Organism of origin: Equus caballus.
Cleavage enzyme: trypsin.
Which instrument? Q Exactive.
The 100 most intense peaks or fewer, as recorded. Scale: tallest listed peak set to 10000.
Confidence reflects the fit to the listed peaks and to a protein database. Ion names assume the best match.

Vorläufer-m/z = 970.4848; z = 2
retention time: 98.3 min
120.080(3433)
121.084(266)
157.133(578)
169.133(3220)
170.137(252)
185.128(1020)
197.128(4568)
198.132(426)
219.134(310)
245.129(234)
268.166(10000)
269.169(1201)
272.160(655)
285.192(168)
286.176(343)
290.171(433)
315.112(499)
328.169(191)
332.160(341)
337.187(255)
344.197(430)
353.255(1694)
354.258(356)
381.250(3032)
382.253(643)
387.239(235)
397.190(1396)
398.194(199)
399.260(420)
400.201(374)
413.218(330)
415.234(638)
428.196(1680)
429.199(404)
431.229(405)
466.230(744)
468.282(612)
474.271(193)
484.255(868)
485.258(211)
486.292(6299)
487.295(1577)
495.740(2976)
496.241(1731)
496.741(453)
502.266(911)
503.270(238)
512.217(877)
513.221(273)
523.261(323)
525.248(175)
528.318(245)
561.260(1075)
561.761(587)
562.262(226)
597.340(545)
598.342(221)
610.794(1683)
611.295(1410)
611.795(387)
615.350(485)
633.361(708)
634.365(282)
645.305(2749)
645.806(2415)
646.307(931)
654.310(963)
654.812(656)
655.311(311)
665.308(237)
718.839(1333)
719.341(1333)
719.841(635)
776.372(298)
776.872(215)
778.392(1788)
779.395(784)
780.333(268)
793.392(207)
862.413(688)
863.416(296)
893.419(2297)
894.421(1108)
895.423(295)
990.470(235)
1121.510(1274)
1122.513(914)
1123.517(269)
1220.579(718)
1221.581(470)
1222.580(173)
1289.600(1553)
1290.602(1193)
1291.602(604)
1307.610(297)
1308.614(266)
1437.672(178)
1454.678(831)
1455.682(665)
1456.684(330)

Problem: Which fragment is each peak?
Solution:
m/z 219.134: y2
m/z 290.171: y3
m/z 486.292: y5
m/z 633.361: y6
m/z 268.166: b3
m/z 428.196: b4
m/z 525.248: b5
m/z 778.392: b8
m/z 893.419: b9
m/z 990.470: b10
m/z 1121.510: b11
m/z 1220.579: b12
m/z 1307.610: b13
m/z 1454.678: b14
m/z 272.160: y3-H2O
m/z 468.282: y5-H2O
m/z 615.350: y6-H2O
m/z 1289.600: b13-H2O
m/z 400.201: a4
m/z 157.133: AL-CO internal
m/z 169.133: PV-CO internal
m/z 185.128: AL internal
m/z 197.128: PV internal
m/z 245.129: FP internal
m/z 315.112: PGC(+57.02) internal
m/z 328.169: PMV internal
m/z 332.160: SFP internal
m/z 344.197: FPV internal
m/z 381.250: PVAL internal
m/z 415.234: FPVA internal
m/z 431.229: VSFP internal
m/z 466.230: PPGVD internal
m/z 120.080: imm. F
m/z 121.084: imm. F isotope
m/z 170.137: PV-CO internal isotope
m/z 198.132: PV internal isotope
m/z 269.169: b3 isotope
m/z 382.253: PVAL internal isotope
m/z 429.199: b4 isotope
m/z 487.295: y5 isotope
m/z 634.365: y6 isotope
m/z 779.395: b8 isotope
m/z 894.421: b9 isotope
m/z 895.423: b9 2nd isotope
m/z 1122.513: b11 isotope
m/z 1123.517: b11 2nd isotope
m/z 1221.581: b12 isotope
m/z 1222.580: b12 2nd isotope
m/z 1290.602: b13-H2O isotope
m/z 1291.602: b13-H2O 2nd isotope
m/z 1308.614: b13 isotope
m/z 1455.682: b14 isotope
m/z 1456.684: b14 2nd isotope

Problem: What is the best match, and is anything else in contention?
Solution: LPGC(+57.02)PPGVDPMVSFPVALS (high, 98%)

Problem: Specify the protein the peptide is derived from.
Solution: Lutropin/choriogonadotropin subunit beta (LHB, P08751), residues 89 to 107 (not unique: other genes encoding it, 1).